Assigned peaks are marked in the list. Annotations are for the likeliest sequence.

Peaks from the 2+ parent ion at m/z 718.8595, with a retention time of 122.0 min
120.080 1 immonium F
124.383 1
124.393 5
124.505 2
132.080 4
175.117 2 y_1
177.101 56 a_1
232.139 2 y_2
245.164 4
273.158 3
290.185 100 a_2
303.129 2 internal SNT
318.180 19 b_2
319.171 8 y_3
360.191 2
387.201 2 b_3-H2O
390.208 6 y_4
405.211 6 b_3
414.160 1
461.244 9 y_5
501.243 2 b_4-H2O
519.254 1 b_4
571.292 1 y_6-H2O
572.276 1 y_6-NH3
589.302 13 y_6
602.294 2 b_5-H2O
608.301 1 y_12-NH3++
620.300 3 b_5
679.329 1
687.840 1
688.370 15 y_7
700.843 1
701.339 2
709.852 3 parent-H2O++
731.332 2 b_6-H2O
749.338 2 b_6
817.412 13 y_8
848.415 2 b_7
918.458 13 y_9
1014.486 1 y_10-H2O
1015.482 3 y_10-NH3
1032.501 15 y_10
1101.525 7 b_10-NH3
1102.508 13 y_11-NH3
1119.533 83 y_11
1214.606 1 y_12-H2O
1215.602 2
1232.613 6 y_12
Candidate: [Carbamidomethyl]-FLSNTEVQAASGR
How sure: fair, 80%
Other contenders: other, speculative, 20%
Measured neutral mass: 1435.704 Da

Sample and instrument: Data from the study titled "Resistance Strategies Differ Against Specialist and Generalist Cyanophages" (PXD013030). Experimental condition: organism: Synechococcus; treatment: cyanophage infection. Enzyme used for proteolysis: trypsin. Measured on Q Exactive (HCD).